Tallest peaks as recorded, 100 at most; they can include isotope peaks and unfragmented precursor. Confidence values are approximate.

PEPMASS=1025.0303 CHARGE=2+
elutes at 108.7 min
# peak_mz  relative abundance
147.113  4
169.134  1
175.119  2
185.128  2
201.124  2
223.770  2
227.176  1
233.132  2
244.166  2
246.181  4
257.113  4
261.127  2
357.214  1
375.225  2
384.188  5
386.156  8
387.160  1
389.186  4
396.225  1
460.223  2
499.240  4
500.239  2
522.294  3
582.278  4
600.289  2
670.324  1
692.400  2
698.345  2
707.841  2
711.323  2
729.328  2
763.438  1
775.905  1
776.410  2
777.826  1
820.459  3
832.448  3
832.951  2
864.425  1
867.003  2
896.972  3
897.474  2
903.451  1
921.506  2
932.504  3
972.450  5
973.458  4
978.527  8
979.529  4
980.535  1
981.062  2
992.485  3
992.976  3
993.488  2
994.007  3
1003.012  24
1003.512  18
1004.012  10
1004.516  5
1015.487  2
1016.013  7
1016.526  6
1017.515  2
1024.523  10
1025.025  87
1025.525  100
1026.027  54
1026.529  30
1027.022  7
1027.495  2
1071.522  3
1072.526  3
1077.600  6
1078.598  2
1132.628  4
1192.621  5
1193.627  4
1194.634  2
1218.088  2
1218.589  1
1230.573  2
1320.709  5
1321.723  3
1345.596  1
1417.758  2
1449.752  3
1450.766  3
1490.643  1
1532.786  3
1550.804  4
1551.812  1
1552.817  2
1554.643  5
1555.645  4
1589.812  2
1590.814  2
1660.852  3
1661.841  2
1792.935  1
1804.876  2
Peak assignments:
ion	m/z
y_1+	147.113
y_2+	246.181
y_3+	375.225
y_4+	522.294
y_6+	692.400
y_7+	763.438
y_8+	820.459
y_9+	921.506
y_10+	978.527
y_11+	1077.600
y_12+	1192.621
y_13+	1320.709
y_14+	1449.752
y_15+	1550.804
y_15++	775.905
y_16++	832.448
y_17+	1792.935
y_17++	896.972
b_2+	257.113
b_3+	386.156
b_4+	499.240
b_5+	600.289
b_6+	729.328
b_8+	972.450
b_9+	1071.522
b_14++	707.841
y_3-H2O+	357.214
y_15-H2O+	1532.786
b_5-H2O+	582.278
b_6-H2O+	711.323
b_13-H2O++	670.324
precursor-H2O++	1016.013
precursor++	1025.025
b_3+ isotope	387.160
b_4+ isotope	500.239
y_15++ isotope	776.410
y_16++ isotope	832.951
y_17++ isotope	897.474
b_8+ isotope	973.458
y_10+ isotope	979.529
y_10+ 2nd isotope	980.535
precursor++ isotope	1025.525
precursor++ 2nd isotope	1026.027
precursor++ 3rd isotope	1026.529
b_9+ isotope	1072.526
y_11+ isotope	1078.598
y_12+ isotope	1193.627
y_12+ 2nd isotope	1194.634
y_13+ isotope	1321.723
y_14+ isotope	1450.766
y_15+ isotope	1551.812
y_15+ 2nd isotope	1552.817
Candidate: [+26.0157]-TEELTEKDVGTGAGLFEVK 80% / something else 20%
Neutral mass: 2048.046 Da

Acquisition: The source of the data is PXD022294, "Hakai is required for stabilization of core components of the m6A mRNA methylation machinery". Taxonomy: Drosophila melanogaster. The sample: strain: S2R+; material: cells; silac mix: Hakai knockdown (heavy) vs lacZ control knockdown (light), forward. Protease used: trypsin. How were the spectra acquired? On Q Exactive Plus, using HCD.